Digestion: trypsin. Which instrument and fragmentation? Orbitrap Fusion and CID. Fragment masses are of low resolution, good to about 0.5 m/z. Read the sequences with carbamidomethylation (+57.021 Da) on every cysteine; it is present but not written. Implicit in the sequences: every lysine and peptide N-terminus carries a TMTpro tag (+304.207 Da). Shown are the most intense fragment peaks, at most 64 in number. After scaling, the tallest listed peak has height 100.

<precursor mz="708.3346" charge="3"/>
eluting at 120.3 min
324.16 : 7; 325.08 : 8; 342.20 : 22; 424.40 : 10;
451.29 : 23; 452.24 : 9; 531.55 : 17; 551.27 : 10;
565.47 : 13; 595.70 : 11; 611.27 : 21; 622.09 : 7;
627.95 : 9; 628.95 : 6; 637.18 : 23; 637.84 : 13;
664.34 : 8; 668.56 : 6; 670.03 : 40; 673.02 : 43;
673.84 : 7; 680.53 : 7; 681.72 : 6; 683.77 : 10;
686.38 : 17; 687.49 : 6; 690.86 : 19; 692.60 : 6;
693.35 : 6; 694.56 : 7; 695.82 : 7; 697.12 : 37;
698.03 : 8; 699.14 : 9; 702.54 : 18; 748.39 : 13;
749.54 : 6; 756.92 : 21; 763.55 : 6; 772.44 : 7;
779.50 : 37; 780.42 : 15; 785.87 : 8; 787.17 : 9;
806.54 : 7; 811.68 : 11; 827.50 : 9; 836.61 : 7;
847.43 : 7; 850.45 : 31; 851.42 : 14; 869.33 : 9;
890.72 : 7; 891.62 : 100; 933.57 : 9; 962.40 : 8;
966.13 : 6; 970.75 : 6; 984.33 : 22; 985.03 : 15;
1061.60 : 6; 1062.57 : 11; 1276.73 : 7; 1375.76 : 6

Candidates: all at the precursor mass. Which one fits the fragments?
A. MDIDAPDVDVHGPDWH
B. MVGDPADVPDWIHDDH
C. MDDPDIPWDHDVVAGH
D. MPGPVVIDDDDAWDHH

The answer is A.

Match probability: 0.99
Peak identities: y(2) = 342.20 | y(5) = 611.27 | y(6) = 748.39 | y(7) = 847.43 | y(7)^2+ = 424.40 | y(8) = 962.40 | y(9) = 1061.60 | y(9)^2+ = 531.55 | y(11)^2+ = 637.18 | y(12)^2+ = 673.02 | y(14)^2+ = 787.17 | b(2) = 551.27 | b(3) = 664.34 | b(4) = 779.50 | b(5) = 850.45 | b(7) = 1062.57 | b(9) = 1276.73 | b(10) = 1375.76 | b(11)^2+ = 756.92 | b(14)^2+ = 891.62 | b(15)^2+ = 984.33 | y(2)-H2O = 324.16 | p-H2O^3+ = 702.54 | y(6) iso1 = 749.54 | b(4) iso1 = 780.42 | b(5) iso1 = 851.42